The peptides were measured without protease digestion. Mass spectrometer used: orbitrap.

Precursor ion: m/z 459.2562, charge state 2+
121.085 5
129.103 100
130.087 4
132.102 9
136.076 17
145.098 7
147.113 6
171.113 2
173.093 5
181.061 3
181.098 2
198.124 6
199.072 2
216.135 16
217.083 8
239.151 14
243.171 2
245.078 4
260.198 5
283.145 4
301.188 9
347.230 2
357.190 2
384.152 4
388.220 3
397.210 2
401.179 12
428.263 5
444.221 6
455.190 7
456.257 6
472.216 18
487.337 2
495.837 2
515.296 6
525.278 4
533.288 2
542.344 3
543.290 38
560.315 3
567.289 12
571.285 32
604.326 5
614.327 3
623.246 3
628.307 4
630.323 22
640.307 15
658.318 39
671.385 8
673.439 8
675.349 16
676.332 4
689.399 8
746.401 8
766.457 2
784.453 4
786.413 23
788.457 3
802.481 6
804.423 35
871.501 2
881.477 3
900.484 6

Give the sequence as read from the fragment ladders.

Neutral mass 916.498 Da (precursor m/z 459.2562, 2+).

y series | from C-terminus | start H2O + H+ (19.018):
y1 132.102: +113.084 = L/I
y2 260.198: +128.096 = K
y3 347.230: +87.032 = S
y ion 673.439: +326.209 = an open gap
y ion 802.481: +129.042 = E
Last y ion to MH+: 115.02 = D

b series read N-terminus first; origin at a proton (1.007):
b2 245.078: +244.071 = a mass that would fit D + E, or M(+15.99) + P
b3 401.179: +156.101 = R
b4 472.216: +71.037 = A
b5 571.285: +99.069 = V
b6 658.318: +87.033 = S
b7 786.413: +128.095 = K
Remainder from the last b ion to MH+ minus water: 113.08 = L/I

matched_peptide = DERAVSKL; calculated_mass = 916.498 Da. Note that the steps do not separate L from I.

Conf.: very strong, 99%
Peak labels: 132.102 y1; 260.198 y2; 347.230 y3; 673.439 y6; 802.481 y7; 245.078 b2; 401.179 b3; 472.216 b4; 571.285 b5; 658.318 b6; 786.413 b7; 243.171 y2-NH3; 384.152 b3-NH3; 455.190 b4-NH3; 640.307 b6-H2O; 217.083 a2; 444.221 a4; 543.290 a5; 630.323 a6; 357.190 internal-ERA; 456.257 internal-ERAV